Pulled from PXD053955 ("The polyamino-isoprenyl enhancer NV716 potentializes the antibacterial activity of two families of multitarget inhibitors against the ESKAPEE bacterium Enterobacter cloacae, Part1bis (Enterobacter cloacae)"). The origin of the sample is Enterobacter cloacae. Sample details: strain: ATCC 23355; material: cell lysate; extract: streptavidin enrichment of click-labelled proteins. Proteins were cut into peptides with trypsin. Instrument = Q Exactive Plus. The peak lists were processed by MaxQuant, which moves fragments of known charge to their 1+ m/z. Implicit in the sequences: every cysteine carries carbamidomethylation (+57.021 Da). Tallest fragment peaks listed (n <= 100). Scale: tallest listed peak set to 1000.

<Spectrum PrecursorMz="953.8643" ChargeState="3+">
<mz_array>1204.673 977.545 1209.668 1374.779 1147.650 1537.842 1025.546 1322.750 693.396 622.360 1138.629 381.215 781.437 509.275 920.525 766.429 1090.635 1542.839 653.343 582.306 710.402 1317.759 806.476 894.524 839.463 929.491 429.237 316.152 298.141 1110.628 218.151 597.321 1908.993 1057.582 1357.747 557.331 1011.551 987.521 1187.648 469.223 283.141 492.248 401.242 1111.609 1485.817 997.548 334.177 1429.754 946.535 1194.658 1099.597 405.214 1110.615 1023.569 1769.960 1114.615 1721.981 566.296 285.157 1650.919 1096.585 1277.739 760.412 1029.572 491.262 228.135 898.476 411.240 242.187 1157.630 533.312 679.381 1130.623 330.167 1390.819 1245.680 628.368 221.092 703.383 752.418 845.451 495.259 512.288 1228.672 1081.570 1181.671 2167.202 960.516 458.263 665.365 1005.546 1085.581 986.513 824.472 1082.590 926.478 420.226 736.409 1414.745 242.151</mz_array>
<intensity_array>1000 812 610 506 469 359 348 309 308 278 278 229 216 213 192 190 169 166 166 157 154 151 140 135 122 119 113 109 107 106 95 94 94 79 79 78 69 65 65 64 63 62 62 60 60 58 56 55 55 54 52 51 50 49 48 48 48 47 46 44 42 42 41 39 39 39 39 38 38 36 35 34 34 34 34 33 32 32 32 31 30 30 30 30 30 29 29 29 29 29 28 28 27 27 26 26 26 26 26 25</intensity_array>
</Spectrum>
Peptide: VSEIKPGQWIAIYGLGGLGNLALQYAK - 0.99
Mods: none
Formula: C134H211N33O36
Monoisotopic mass: 2858.5695 Da
Precursor mass error: +0.6 ppm
Explained intensity: 77%
Cleavages seen: 21 of 26
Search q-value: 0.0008
From protein: alcohol dehydrogenase (adhP, A0A7H8UGY9)
Species: Enterobacter cloacae
Stretches of unproven order: V1-E3, P6-Q8, A26-K27
Fragment annotation: y2 at 218.151, internal YG at 221.092, internal NL at 228.135, internal LQ at 242.151, internal IK at 242.187, internal PGQ at 283.141, internal LGN at 285.157, b3-H2O at 298.141, b3 at 316.152, internal SEI at 330.167, internal IYG at 334.177, y3 at 381.215, a4 at 401.242, internal LQY at 405.214, b4 at 429.237, internal SEIK at 458.263, internal PGQW at 469.223, y4-H2O at 491.262, y4-NH3 at 492.248, y4 at 509.275, b5 at 557.331, internal PGQWI at 582.306, y5 at 622.360, internal PGQWIA at 653.343, y14-NH3²⁺ at 679.381, y6 at 693.396, y7 at 806.476, b8 at 839.463, y8 at 920.525, y9-NH3 at 960.516, y9 at 977.545, a9 at 997.548, b9 at 1025.546, y10 at 1090.635, b22-H2O²⁺ at 1110.615, a10 at 1110.628, y11-NH3 at 1130.623, b10 at 1138.629, y11 at 1147.650, a11 at 1181.671, y12-NH3 at 1187.648, y12 at 1204.673, b11 at 1209.668, y13 at 1317.759, b12 at 1322.750, y14-NH3 at 1357.747, y14 at 1374.779, b13 at 1485.817, y15 at 1537.842, b14 at 1542.839, y16 at 1650.919, b17 at 1769.960, b21 at 2167.202